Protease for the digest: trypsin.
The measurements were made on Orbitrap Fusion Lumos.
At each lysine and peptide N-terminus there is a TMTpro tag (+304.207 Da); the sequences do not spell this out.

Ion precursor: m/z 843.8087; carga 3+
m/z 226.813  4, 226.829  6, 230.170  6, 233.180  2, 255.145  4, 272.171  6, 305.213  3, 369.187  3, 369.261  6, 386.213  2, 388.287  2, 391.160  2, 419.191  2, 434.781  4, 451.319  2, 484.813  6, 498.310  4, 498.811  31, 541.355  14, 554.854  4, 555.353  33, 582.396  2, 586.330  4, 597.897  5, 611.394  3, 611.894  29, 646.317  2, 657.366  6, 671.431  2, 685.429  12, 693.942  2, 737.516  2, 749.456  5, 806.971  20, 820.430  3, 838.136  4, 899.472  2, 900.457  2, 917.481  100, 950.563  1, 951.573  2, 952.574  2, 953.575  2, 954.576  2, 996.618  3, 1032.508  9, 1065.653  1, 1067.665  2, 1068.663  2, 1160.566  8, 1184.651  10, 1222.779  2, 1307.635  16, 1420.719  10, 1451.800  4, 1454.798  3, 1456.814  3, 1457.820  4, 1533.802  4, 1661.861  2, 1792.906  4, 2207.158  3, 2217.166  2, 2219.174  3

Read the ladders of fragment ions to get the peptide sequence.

The precursor is at m/z 843.8087, its charge is 3+, and its neutral mass is 2528.404 Da.

From a start of water plus a proton (19.018), the y ions read from the C-terminal end:
y2 272.171: +253.153 = a gap consistent with P + R
y3 386.213: +114.042 = N
y5 586.330: +200.117 = a gap consistent with L/I + S, or T + V
y6 657.366: +71.036 = A
y7 820.430: +163.064 = Y
y8 917.481: +97.051 = P
y9 1032.508: +115.027 = D
y10 1160.566: +128.058 = Q
y11 1307.635: +147.069 = F
y12 1420.719: +113.084 = L/I
y13 1533.802: +113.083 = L/I
y14 1661.861: +128.059 = Q
y15 1792.906: +131.045 = M
From the end of the y ladder to the whole peptide (MH+): 736.51 = K(+304.21) with the terminal +304.21

From the N-terminus, the b series, with one proton (1.007) as its origin:
b1 737.516: +736.509 = K(+304.21) with the terminal +304.21
b3 996.618: +259.102 = a gap consistent with C + R, or M + Q
b5 1222.779: +226.161 = a mass that would fit L/I + L/I

That gives KMQLLFQDPYA[gap 200.117]N[gap 253.153]; these steps do not settle the rest. L = Leu or Ile.

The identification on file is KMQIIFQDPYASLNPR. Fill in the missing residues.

200.117 = SL (calculated 200.116)
253.153 = PR (calculated 253.154)
Total: 2528.407 Da calculated, 2528.404 Da from the precursor.

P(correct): 0.99
What each peak is: y2-NH3+ (255.145), y2+ (272.171), cleaved tag (305.213), y3-NH3+ (369.187), b1++ (369.261), y3+ (386.213), int. FQD (391.160), int. PYAS (419.191), b2++ (434.781), b3++ (498.811), b4++ (555.353), y5+ (586.330), b5++ (611.894), int. PYASLN (646.317), y6+ (657.366), b6++ (685.429), b1+ (737.516), b7++ (749.456), b8++ (806.971), y7+ (820.430), prec-NH3+++ (838.136), y8-H2O+ (899.472), y8-NH3+ (900.457), y8+ (917.481), b3+ (996.618), y9+ (1032.508), y10+ (1160.566), b5+ (1222.779), y11+ (1307.635), y12+ (1420.719), y13+ (1533.802), y14+ (1661.861), y15+ (1792.906)